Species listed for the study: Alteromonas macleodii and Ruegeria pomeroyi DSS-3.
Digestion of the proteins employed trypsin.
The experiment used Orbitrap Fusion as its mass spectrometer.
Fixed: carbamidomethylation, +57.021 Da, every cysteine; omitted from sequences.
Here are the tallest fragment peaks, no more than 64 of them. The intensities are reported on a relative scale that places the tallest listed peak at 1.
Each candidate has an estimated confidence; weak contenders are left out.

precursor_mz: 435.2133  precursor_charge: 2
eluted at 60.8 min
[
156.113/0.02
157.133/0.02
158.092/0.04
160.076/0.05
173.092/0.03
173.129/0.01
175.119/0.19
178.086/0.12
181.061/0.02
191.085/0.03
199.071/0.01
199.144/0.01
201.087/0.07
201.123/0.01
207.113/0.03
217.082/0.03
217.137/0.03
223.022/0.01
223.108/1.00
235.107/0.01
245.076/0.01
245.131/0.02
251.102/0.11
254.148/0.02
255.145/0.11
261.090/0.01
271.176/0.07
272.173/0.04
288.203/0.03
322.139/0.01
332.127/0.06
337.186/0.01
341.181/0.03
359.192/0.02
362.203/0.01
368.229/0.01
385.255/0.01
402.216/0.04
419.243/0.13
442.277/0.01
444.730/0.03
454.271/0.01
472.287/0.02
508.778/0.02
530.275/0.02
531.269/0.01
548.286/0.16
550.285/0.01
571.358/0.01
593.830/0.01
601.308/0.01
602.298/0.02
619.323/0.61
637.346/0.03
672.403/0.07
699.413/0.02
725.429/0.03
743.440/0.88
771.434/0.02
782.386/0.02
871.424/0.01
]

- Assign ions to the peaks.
  y1 at 175.119; y2 at 288.203; y3 at 419.243; y4 at 548.286; y5 at 619.323; y6 at 782.386; b2 at 251.102; b3 at 322.139; y1-NH3 at 158.092; y2-NH3 at 271.176; y3-NH3 at 402.216; y4-H2O at 530.275; y5-H2O at 601.308; y5-NH3 at 602.298; a2 at 223.108; internal AE-CO at 173.092; internal AE at 201.087; internal YA-CO at 207.113; internal ML-CO at 217.137; internal YA at 235.107; internal ML at 245.131; internal EM at 261.090; internal AEM at 332.127

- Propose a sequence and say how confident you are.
  SYAEMLR
Reliability: 99%

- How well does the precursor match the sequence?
  Calculated m/z: 435.2129; error: +0.9 ppm.